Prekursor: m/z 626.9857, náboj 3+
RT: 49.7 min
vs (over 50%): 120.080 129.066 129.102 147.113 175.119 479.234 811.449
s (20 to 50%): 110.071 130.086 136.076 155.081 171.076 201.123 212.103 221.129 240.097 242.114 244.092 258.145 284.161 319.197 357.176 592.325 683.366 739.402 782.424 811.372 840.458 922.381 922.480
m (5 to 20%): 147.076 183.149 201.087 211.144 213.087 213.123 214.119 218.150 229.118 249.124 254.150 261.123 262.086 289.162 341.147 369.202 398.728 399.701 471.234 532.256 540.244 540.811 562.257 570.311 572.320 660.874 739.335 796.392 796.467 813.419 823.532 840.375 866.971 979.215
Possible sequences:
* [Acetyl]-SQSVRPGADVTFIC[Carbamidomethyl]TAK: 90%
Mods: acetylation on the N-terminus and carbamidomethylation on C14
Molecular formula: C80H131N23O27S
Calculated monoisotopic mass: 1877.9305 Da
Measured neutral mass: 1877.935 Da
Order taken from the database: S1-I13
Peak assignments: {"imm(F)": 120.080, "y1-H2O": 129.102, "y1": 147.113, "y4": 479.234, "int(GAD)": 244.092, "b2-H2O": 240.097, "y2-NH3": 201.123, "y3": 319.197, "y1-NH3": 130.086, "y8-NH3": 922.480, "y2": 218.150, "int(PGAD)": 341.147}

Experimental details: Organism: Homo sapiens. Recorded for this sample: clinical group: histologically normal; time: adult; material: gallbladder; extract: SDS-PAGE gel protein fractionation; method: gel fractionation, LTQ Orbitrap Elite; fraction: 06. Digestion: trypsin. Fragmentation used: HCD.